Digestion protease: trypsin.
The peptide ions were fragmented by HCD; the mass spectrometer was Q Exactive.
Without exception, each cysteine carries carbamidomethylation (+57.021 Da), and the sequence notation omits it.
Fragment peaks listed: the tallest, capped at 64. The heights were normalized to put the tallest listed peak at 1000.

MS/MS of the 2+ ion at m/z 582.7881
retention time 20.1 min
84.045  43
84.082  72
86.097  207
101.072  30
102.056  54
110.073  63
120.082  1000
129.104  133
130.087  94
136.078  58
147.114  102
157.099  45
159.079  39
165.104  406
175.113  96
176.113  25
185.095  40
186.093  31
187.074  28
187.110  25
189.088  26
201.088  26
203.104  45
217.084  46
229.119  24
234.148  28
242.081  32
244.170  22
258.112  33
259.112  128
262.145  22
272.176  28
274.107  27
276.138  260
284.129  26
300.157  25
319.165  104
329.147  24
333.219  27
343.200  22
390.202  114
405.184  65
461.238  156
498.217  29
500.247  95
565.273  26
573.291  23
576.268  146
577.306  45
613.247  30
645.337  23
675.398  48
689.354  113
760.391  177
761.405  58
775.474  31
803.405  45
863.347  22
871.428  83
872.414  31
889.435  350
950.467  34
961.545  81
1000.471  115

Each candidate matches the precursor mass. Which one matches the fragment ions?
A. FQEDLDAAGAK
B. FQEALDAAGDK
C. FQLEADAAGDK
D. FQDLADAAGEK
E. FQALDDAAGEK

B, that is, FQEALDAAGDK. Number of matched b and y ions: 5 for A, 11 for B, 8 for C, 3 for D and 3 for E.

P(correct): 99%
Interpreted peaks:
147.114	y1
262.145	y2
319.165	y3
390.202	y4
461.238	y5
576.268	y6
689.354	y7
760.391	y8
889.435	y9
276.138	b2
405.184	b3
129.104	y1-H2O
130.087	y1-NH3
871.428	y9-H2O
872.414	y9-NH3
1000.471	y10-NH3
500.247	y10-H2O++
259.112	b2-NH3
159.079	internal DA-CO
187.074	internal DA
201.088	internal EA
229.119	internal LD
258.112	internal QE
300.157	internal ALD
329.147	internal QEA
84.045	immonium E-H2O
84.082	immonium K-NH3
86.097	immonium L/I
101.072	immonium Q
102.056	immonium E
120.082	immonium F